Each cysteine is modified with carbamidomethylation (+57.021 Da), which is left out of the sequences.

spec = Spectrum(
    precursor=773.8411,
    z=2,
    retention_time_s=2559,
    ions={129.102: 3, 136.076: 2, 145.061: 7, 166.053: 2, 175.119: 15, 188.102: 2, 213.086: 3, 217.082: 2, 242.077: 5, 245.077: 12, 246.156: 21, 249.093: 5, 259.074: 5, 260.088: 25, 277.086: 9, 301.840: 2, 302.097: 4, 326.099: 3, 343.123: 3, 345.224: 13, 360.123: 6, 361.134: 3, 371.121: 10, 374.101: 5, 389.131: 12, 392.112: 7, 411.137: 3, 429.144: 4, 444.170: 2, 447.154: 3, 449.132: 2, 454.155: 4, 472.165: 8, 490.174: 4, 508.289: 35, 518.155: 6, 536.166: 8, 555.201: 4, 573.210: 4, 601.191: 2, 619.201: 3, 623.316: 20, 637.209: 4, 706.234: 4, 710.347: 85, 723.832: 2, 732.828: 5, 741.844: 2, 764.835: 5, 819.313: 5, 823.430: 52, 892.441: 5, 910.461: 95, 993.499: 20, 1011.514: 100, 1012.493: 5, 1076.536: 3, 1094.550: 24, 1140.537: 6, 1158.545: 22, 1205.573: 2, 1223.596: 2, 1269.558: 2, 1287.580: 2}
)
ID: SGDEM[Oxidation]TSLSDYVAR
Estimated confidence: 99%
Modified residues: oxidation on M5; Theoretical neutral mass: 1545.6617 Da; Matched intensity: 90%; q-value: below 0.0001; Protein's organism: Sordaria macrospora
Fragment matches: 136.076 -> imm. Y; 145.061 -> b2; 175.119 -> y1; 217.082 -> int DE-CO; 242.077 -> b3-H2O; 245.077 -> int DE; 246.156 -> y2; 249.093 -> int M[Oxidation]T; 259.074 -> int EM[Oxidation]-H2O; 260.088 -> b3; 277.086 -> int EM[Oxidation]; 302.097 -> int GDE; 345.224 -> y3; 361.134 -> a4; 371.121 -> b4-H2O; 374.101 -> int DEM[Oxidation]-H2O; 389.131 -> b4; 392.112 -> int DEM[Oxidation]; 449.132 -> int GDEM[Oxidation]; 472.165 -> b5-CH4SO; 508.289 -> y4; 518.155 -> b5-H2O; 536.166 -> b5; 619.201 -> b6-H2O; 623.316 -> y5; 637.209 -> b6; 706.234 -> b7-H2O; 710.347 -> y6; 741.844 -> parent-CH4SO++; 764.835 -> parent-H2O++; 819.313 -> b8-H2O; 823.430 -> y7; 910.461 -> y8; 993.499 -> y9-H2O; 1011.514 -> y9; 1094.550 -> y10-CH4SO; 1140.537 -> y10-H2O; 1158.545 -> y10; 1223.596 -> y11-CH4SO; 1287.580 -> y11

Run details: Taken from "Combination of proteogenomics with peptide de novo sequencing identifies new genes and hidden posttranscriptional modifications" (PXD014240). The biological material was derived from Sordaria macrospora. The protease used was trypsin.